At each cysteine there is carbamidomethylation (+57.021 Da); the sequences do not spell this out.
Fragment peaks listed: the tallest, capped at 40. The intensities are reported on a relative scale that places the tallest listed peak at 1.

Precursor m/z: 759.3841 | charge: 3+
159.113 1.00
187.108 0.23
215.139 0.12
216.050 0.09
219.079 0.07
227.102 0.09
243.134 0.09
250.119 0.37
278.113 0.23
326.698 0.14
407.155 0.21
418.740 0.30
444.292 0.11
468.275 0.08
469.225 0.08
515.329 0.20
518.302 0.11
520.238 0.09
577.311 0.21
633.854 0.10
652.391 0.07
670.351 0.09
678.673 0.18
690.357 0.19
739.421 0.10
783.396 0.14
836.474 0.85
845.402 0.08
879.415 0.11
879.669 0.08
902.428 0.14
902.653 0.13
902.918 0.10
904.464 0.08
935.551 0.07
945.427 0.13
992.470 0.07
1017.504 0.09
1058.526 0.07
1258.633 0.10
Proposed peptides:
* LEPELEPEPHLLTN[Deamidated]GETTQK | 0.40
Annotated peaks: 690.357 (b12-H2O²⁺), 678.673 (y18³⁺), 783.396 (y14²⁺), 215.139 (a2), 879.415 (y8), 670.351 (y12²⁺), 243.134 (b2), 1017.504 (y18²⁺), 469.225 (b4), 904.464 (y16²⁺), 992.470 (y9)

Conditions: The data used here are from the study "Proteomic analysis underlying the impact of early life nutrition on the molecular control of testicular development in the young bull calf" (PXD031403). The biological material was derived from Bos taurus. Experimental condition: material: testes parenchyma. The protease used was trypsin. The fragmentation method was HCD, and the measurements were made on Q Exactive.